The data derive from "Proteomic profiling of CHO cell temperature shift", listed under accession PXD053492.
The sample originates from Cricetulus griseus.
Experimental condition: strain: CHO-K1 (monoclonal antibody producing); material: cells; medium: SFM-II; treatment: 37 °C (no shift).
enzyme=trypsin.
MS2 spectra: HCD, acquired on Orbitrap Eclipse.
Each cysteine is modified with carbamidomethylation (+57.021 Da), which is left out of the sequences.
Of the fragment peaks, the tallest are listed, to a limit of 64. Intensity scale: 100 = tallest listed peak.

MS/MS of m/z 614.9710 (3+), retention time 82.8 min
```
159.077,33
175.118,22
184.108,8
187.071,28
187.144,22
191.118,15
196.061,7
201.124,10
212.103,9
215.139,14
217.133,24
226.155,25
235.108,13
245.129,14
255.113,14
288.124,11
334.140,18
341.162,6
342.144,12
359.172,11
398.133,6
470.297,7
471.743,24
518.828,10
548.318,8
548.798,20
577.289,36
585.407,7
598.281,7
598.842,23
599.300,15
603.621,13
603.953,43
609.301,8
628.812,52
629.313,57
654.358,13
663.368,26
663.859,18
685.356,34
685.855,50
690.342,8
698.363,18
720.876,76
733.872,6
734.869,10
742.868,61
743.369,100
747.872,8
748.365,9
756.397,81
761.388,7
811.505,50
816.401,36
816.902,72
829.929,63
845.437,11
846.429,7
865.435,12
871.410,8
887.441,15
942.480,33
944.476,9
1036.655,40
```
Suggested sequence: NPFDICAASYRPIYR
Certainty: firm, 99%
Other contenders: none found
Modified residues: only the fixed ones; Elemental formula: C83H123N23O23S; Theoretical neutral mass: 1841.8883 Da; Precursor mass error: +1.6 ppm; Organism: Cricetulus griseus; Observed mass: 1841.891 Da; Termini: one end was not made by the enzyme
Assignments:
```
159.077,33 "n/a"
175.118,22 "y1"
184.108,8 "a2"
187.071,28 "n/a"
187.144,22 "n/a"
191.118,15 "n/a"
196.061,7 "n/a"
201.124,10 "n/a"
212.103,9 "b2"
215.139,14 "n/a"
217.133,24 "n/a"
226.155,25 "n/a"
235.108,13 "n/a"
245.129,14 "n/a"
255.113,14 "n/a"
288.124,11 "n/a"
334.140,18 "n/a"
341.162,6 "b3-18"
342.144,12 "b3-17"
359.172,11 "b3"
398.133,6 "n/a"
470.297,7 "n/a"
471.743,24 "n/a"
518.828,10 "n/a"
548.318,8 "y4"
548.798,20 "y9^2+"
577.289,36 "n/a"
585.407,7 "n/a"
598.281,7 "n/a"
598.842,23 "n/a"
599.300,15 "n/a"
603.621,13 "n/a"
603.953,43 "n/a"
609.301,8 "n/a"
628.812,52 "y10^2+"
629.313,57 "y10^2+ 13C"
654.358,13 "n/a"
663.368,26 "n/a"
663.859,18 "n/a"
685.356,34 "y11^2+"
685.855,50 "y11^2+ 13C"
690.342,8 "n/a"
698.363,18 "n/a"
720.876,76 "n/a"
733.872,6 "n/a"
734.869,10 "n/a"
742.868,61 "y12^2+"
743.369,100 "y12^2+ 13C"
747.872,8 "n/a"
748.365,9 "n/a"
756.397,81 "n/a"
761.388,7 "n/a"
811.505,50 "n/a"
816.401,36 "y13^2+"
816.902,72 "n/a"
829.929,63 "n/a"
845.437,11 "n/a"
846.429,7 "n/a"
865.435,12 "n/a"
871.410,8 "n/a"
887.441,15 "n/a"
942.480,33 "n/a"
944.476,9 "n/a"
1036.655,40 "n/a"
```